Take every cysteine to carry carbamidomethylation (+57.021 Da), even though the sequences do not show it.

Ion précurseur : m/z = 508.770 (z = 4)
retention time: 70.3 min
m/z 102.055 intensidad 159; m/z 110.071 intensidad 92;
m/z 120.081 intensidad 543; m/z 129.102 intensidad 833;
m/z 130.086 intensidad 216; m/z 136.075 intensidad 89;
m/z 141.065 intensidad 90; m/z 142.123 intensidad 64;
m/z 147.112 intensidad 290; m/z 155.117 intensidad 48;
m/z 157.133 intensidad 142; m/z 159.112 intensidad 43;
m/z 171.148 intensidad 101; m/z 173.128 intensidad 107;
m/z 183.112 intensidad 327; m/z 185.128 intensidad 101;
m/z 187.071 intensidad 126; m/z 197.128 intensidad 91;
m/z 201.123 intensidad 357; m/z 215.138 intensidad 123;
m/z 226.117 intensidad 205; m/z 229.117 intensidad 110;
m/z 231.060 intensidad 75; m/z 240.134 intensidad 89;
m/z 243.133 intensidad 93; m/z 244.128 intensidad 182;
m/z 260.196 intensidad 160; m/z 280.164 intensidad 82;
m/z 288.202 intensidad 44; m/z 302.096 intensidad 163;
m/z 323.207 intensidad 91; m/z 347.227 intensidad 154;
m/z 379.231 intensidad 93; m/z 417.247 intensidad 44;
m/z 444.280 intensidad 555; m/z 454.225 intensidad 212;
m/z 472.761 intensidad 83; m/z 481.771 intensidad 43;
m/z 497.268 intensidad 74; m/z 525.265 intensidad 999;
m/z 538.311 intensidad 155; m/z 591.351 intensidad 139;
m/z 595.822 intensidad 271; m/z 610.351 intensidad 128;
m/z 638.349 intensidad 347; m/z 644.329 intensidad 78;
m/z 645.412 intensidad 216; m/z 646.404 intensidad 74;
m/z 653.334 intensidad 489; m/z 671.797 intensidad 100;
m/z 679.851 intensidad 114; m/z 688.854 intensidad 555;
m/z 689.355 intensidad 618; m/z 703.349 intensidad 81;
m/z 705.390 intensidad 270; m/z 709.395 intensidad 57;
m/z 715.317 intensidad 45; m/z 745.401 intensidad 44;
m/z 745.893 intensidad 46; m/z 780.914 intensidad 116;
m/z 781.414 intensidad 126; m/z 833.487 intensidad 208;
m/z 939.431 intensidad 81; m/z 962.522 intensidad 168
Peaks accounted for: 102.055 a1 | 120.081 immonium F | 129.102 y1-H2O | 130.086 y1-NH3 | 147.112 y1 | 157.133 internal-AL-CO | 185.128 internal-AL | 187.071 internal-AD | 201.123 a2 | 215.138 internal-LE-CO | 229.117 b2 | 231.060 internal-DD | 243.133 internal-LE | 244.128 internal-DK | 260.196 y2 | 302.096 internal-ADD | 347.227 y3 | 417.247 y7^2 | 444.280 y4 | 454.225 b4-H2O | 472.761 y8-H2O^2 | 481.771 y8^2 | 497.268 y13^3 | 525.265 b5-H2O | 538.311 y9^2 | 591.351 y5 | 595.822 y10^2 | 638.349 b6-H2O | 644.329 y11-H2O^2 | 653.334 y11^2 | 679.851 y12-H2O^2 | 688.854 y12^2 | 689.355 y12^2 13C | 705.390 y6 | 745.401 y13^2 | 780.914 y14^2 | 781.414 y14^2 13C | 833.487 y7 | 939.431 b9-H2O | 962.522 y8
Ranked matches:
1. EVDKALADDLEKNFPSLK (prob. 99%)
Modifications: none | Molecular formula: C90H146N22O31 | Monoisotopic mass: 2031.0524 Da | Matched intensity: 80% | Cleavages seen: 15 of 17 | Organism: Homo sapiens | Neutral mass: 2031.051 Da

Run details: The sample was taken from Homo sapiens. Sample conditions: extract: whole proteome; method: triplex SILAC (light/medium/heavy), basic reversed-phase fractionation, Q Exactive; silac mix: light lenalidomide 1 uM, medium lenalidomide 10 uM, heavy DMSO; fraction: 06. The peptides come from proteins digested with trypsin. Fragmentation method: HCD.